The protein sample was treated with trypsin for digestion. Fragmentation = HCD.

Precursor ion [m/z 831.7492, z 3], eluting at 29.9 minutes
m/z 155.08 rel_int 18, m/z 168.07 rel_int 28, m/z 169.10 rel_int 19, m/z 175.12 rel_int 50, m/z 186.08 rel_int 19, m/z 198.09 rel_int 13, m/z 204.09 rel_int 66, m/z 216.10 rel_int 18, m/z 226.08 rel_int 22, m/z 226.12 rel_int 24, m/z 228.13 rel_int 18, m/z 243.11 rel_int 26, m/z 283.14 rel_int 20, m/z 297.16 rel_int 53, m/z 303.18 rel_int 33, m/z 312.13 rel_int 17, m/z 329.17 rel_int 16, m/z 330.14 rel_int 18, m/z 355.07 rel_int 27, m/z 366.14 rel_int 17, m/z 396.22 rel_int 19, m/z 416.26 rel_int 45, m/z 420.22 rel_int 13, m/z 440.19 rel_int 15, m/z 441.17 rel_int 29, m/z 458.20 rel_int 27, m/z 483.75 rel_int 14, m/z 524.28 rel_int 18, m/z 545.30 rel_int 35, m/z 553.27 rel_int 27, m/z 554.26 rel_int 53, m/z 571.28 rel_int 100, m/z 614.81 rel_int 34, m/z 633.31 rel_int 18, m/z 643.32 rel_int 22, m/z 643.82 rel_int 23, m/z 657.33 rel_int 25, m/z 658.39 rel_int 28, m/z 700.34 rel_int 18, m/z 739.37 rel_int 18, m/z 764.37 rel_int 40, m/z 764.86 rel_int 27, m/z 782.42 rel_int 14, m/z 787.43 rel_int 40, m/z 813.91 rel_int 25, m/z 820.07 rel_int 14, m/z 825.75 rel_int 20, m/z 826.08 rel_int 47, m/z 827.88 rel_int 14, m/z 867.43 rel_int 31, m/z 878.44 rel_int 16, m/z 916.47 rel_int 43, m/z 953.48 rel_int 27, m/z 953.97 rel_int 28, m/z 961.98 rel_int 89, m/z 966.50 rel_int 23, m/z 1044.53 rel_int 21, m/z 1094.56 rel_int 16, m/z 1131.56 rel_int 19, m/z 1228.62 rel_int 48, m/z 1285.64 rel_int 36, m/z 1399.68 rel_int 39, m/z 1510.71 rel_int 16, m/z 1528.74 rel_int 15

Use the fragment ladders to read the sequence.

The precursor ion (m/z 831.7492, charge 3+) has a neutral mass of 2492.226 Da.

y ladder, starting at 19.018 for water plus a proton, read from the C-terminus:
y1 175.12: +156.10 = R
y2 303.18: +128.06 = Q
y3 416.26: +113.08 = L/I
y4 545.30: +129.04 = E
y5 658.39: +113.09 = L/I
y6 787.43: +129.04 = E
y7 916.47: +129.04 = E
y8 1044.53: +128.06 = Q
y9 1131.56: +87.03 = S
y10 1228.62: +97.06 = P
y11 1285.64: +57.02 = G
y12 1399.68: +114.04 = N
What is left from the last y ion to MH+: 1093.55 = a gap that this step does not resolve

The b series is read from the N-terminus and starts from a proton (1.007):
b2 243.11: +242.10 = a gap consistent with N + Q
b3 330.14: +87.03 = S
b4 458.20: +128.06 = Q
b5 571.28: +113.08 = L/I
b7 739.37: +168.09 = a gap consistent with A + P
b8 867.43: +128.06 = Q
b9 966.50: +99.07 = V
b10 1094.56: +128.06 = Q

Result: [242.10]SQL[168.09]QVQNGPSQEELELQR, incomplete where a mass is shown. Any L could be I.

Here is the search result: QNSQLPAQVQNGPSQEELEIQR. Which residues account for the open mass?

- QN: calculated 242.102, observed 242.10
- PA: calculated 168.090, observed 168.09
Its calculated mass is 2492.226 Da, and the precursor gives 2492.226.

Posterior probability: 99%
Peak labels:
ion	m/z
y1	175.12
y2	303.18
y3	416.26
y4	545.30
y5	658.39
y6	787.43
y7	916.47
y8	1044.53
y9	1131.56
y10	1228.62
y10++	614.81
y11	1285.64
y11++	643.32
y12	1399.68
y12++	700.34
y13++	764.37
y14++	813.91
y17++	961.98
b2	243.11
b3	330.14
b4	458.20
b5	571.28
b7	739.37
b8	867.43
b9	966.50
b10	1094.56
y13-NH3	1510.71
y17-NH3++	953.48
b2-NH3	226.08
b3-H2O	312.13
b4-H2O	440.19
b4-NH3	441.17
b5-H2O	553.27
b5-NH3	554.26
prec-H2O+++	825.75
prec-NH3+++	826.08
int. GP	155.08
int. PA	169.10
int. SQ-H2O	198.09
int. SQ	216.10
int. QV	228.13
int. PAQ	297.16
int. PAQV	396.22
int. PAQVQ	524.28
y11++ isotope	643.82